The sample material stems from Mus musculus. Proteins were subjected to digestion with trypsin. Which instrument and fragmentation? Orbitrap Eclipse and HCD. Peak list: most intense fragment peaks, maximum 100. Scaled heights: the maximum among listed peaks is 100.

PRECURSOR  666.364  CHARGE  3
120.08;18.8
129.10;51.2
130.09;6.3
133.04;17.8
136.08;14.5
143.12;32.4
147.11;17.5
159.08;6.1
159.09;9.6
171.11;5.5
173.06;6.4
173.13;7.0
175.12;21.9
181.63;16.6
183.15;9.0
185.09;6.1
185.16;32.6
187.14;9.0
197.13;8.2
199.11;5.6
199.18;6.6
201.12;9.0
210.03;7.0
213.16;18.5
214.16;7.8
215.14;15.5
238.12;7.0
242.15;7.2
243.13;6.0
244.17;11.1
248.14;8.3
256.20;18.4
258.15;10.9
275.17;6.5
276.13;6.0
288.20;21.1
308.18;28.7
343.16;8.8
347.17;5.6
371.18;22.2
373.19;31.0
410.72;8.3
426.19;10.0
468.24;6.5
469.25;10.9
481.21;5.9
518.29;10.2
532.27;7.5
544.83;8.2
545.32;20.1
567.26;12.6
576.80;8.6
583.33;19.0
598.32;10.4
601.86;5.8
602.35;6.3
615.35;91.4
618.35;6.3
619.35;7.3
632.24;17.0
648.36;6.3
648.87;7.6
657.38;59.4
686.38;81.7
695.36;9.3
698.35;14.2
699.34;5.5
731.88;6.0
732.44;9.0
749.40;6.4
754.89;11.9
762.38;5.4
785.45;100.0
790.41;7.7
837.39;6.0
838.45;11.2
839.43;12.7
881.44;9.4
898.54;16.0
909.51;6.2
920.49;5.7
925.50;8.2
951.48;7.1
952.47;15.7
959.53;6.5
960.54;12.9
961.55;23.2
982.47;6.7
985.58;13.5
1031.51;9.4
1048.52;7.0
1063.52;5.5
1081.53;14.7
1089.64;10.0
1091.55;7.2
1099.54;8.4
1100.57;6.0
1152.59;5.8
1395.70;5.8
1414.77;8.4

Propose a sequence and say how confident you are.
VIC[Carbamidomethyl]PLPSASSSIVAPTELR
Reliability: 99%
Lower-ranked matches: nothing close

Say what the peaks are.
133.04 is C(cam) immonium, 175.12 is y1, 185.16 is a2, 213.16 is b2, 288.20 is y2, 308.18 is y5++, 343.16 is int(PSAS), 371.18 is int(IC[Carbamidomethyl]P), 373.19 is b3, 518.29 is y4, 583.33 is b5, 598.32 is y5-NH3, 615.35 is y5, 686.38 is y6, 749.40 is b7-H2O, 785.45 is y7, 838.45 is b8, 898.54 is y8, 985.58 is y9, 1081.53 is b11-H2O, 1099.54 is b11

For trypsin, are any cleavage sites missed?
Zero.